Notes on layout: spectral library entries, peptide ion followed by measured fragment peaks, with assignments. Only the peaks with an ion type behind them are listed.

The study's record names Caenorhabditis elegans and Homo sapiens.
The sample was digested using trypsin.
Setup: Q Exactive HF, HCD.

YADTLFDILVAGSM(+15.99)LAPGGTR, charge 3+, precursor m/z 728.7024
- 175.118,11.9% [y1+]
- 207.111,17.8% [a2+]
- 235.106,14.5% [b2+]
- 288.117,6.7% [internal ADT]
- 350.136,8.7% [b3+]
- 376.184,8.3% [internal LFD]
- 390.204,9.9% [y4+]
- 469.251,9.0% [y5-H2O+]
- 470.235,8.7% [y5-NH3+]
- 487.262,100.0% [y5+]
- 558.297,31.5% [y6+]
- 671.380,21.3% [y7+]
- 818.417,11.2% [y8+]
- 826.355,7.1% [b7+]
- 898.467,17.2% [y10-CH4SO+]
- 962.471,12.6% [y10+]
- 969.502,17.0% [y11-CH4SO+]
- 1033.503,12.2% [y11+]
- 1052.531,8.9% [b9+]
Assignment confidence: 0.99

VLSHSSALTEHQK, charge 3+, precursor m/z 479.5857
- 101.071,33.0% [imm. Q]
- 102.055,12.1% [imm. E]
- 110.071,100.0% [imm. H]
- 129.102,70.6% [y1-H2O+]
- 130.086,41.2% [y1-NH3+]
- 147.112,49.6% [y1+]
- 185.164,43.4% [a2+]
- 258.141,10.6% [y2-NH3+]
- 275.169,11.1% [y2+]
- 412.228,14.8% [y3+]
- 624.315,16.3% [y5-H2O+]
- 642.318,22.2% [y5+]
- 664.335,10.0% [b7-H2O+]
- 682.355,10.9% [b7+]
- 755.406,12.0% [y6+]
- 1000.505,12.6% [y9+]
Assignment confidence: 0.99